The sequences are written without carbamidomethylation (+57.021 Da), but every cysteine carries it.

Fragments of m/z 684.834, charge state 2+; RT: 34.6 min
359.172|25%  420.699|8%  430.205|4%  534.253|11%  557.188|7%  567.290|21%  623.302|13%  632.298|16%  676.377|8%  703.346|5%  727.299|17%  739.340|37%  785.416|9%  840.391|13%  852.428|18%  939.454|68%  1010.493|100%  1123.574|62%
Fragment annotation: y4 567.290 | y6 +GD 739.340 | y7 +L 852.428 | y8 +S 939.454 | y9 +A 1010.493 | y10 +L 1123.574 | b3 +NML 359.172
Leading candidate: NMLASLGDQYTR, probability 99%
Formula: C57H93N17O20S
Matched intensity: 75%
Backbone bonds with an ion: 6 of 11
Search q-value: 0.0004
Order not fixed by the main ion series: N1-M2, G7-D8, Q9-R12

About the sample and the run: Source organism: Arabidopsis thaliana. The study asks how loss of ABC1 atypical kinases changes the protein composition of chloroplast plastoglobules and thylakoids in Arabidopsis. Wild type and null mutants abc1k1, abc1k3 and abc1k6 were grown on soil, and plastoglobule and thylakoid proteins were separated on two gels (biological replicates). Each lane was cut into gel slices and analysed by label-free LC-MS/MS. Sample conditions: strain: Col-0; time: 2.5 weeks growth; medium: soil, 16 hour photoperiod. The sample was digested using trypsin. Spectra were acquired on Q Exactive.